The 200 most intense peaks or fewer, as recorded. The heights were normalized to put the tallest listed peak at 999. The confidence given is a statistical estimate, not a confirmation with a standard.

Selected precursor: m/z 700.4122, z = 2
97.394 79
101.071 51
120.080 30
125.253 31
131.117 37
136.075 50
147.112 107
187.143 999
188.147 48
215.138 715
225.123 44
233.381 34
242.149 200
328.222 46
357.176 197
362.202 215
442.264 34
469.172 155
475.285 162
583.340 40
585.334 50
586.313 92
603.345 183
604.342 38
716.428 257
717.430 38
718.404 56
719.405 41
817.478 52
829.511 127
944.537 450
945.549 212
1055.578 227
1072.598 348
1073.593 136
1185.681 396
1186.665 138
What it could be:
1. TIIQDLLQLSQK 0.99
Modified residues: none; Formula: C62H110N16O20; Calculated mass: 1398.8082 Da; Mass error: +1.2 ppm; Share of listed intensity explained: 83%
Fragment annotation: immonium Q at 101.071; y1 at 147.112; a2 at 187.143; a2 13C at 188.147; b2 at 215.138; int(IQ) at 242.149; b3 at 328.222; int(IQD) at 357.176; y3 at 362.202; int(LQLS) at 442.264; y4 at 475.285; y5-18 at 585.334; y5-17 at 586.313; y5 at 603.345; y6 at 716.428; y6 13C at 717.430; y7 at 829.511; y8 at 944.537; y9-17 at 1055.578; y9 at 1072.598; y9 13C at 1073.593; y10 at 1185.681

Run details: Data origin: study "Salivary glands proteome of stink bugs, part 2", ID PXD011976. The sample was sourced from Nezara viridula. Sample conditions: material: salivary glands; sex and stage: mature female; extract: soluble protein extract, trypsin digest. Digestion protease: trypsin. The mass spectrometer used for acquisition was Q Exactive Plus.